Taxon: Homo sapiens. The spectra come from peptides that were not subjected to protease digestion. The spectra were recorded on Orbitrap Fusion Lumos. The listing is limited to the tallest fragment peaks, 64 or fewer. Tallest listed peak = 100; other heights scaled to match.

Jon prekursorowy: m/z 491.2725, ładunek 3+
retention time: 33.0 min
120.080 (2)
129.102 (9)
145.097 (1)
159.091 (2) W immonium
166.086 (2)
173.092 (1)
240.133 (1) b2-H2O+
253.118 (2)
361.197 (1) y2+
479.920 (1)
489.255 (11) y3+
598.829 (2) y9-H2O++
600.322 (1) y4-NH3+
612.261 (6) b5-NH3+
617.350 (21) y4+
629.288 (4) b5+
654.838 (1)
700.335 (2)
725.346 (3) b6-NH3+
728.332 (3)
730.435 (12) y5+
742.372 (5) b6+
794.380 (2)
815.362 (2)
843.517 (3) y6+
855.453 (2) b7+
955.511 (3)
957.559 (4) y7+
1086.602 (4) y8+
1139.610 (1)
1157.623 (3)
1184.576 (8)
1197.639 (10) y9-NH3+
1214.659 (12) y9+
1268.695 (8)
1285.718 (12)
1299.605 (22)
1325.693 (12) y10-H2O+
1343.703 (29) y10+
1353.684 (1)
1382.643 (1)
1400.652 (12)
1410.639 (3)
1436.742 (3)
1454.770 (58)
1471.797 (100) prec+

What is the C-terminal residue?
That is tryptophan (W).

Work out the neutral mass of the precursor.
Evaluating 3 × (m/z − 1.00728) gives 1470.796 Da.

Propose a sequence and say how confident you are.
KEQENLLKQRW, probability 99%

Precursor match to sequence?
m/z calculated: 491.2720. Resulting error: +0.9 ppm.